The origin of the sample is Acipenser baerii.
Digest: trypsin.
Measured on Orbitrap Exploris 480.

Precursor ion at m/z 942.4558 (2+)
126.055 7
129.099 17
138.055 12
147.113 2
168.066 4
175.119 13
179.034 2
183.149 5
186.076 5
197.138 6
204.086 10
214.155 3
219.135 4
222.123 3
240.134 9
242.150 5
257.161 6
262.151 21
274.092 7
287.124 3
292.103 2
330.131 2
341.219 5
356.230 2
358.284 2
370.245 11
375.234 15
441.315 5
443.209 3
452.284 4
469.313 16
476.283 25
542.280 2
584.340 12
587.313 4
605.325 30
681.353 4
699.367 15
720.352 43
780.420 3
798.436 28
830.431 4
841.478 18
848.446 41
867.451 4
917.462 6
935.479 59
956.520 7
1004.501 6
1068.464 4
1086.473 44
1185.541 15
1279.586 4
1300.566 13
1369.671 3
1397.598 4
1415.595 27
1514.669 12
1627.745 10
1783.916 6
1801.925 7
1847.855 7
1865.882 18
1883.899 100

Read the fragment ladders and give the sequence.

With a charge of 2+, the precursor at m/z 942.4558 amounts to 1882.897 Da as a neutral molecule.

The y ions, taken from the C-terminus, build up from water plus a proton (19.018):
y1 175.119: +156.101 = R
y2 262.151: +87.032 = S
y3 375.234: +113.083 = L/I
y4 476.283: +101.049 = T
y5 605.325: +129.042 = E
y6 720.352: +115.027 = D
y7 848.446: +128.094 = K
y8 935.479: +87.033 = S
y9 1086.473: +150.994 = C(+47.98)
y10 1185.541: +99.068 = V
y11 1300.566: +115.025 = D
y12 1415.595: +115.029 = D
y13 1514.669: +99.074 = V
y14 1627.745: +113.076 = L/I
MH+ exceeds the last y ion by 256.16, corresponding to a gap consistent with K + Q

Series: b; read from: N-terminus; start: a proton (1.007):
b2 257.161: +256.154 = a gap consistent with K + Q
b3 370.245: +113.084 = L/I
b4 469.313: +99.068 = V
b5 584.340: +115.027 = D
b6 699.367: +115.027 = D
b7 798.436: +99.069 = V
b? 1279.586: +481.150 = an unresolved gap

Sequence with mass gaps: [gap 256.154]LVDDVC(+47.98)SKDETLSR. Each L may be isoleucine.

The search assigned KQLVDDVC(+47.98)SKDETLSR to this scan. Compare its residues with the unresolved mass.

256.154 Da is KQ, whose residues add up to 256.154.
Peptide mass: 1882.894 Da (calculated).

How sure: very likely
Annotation: y1+ (175.12), QL-CO internal (214.16), b2-NH3+ (240.13), QL internal (242.15), b2+ (257.16), y2+ (262.15), VDD internal (330.13), QLV internal (341.22), b3+ (370.25), y3+ (375.23), a4+ (441.32), b4-NH3+ (452.28), b4+ (469.31), y4+ (476.28), b5+ (584.34), y5-H2O+ (587.31), y5+ (605.33), b6-H2O+ (681.35), b6+ (699.37), y6+ (720.35), b7-H2O+ (780.42), b7+ (798.44), y7-H2O+ (830.43), y7+ (848.45), y8-H2O+ (917.46), y8+ (935.48), y9-H2O+ (1068.46), y9+ (1086.47), y10+ (1185.54), b11+ (1279.59), y11+ (1300.57), y12+ (1415.60), y13+ (1514.67), y14+ (1627.75), precursor+ (1883.90)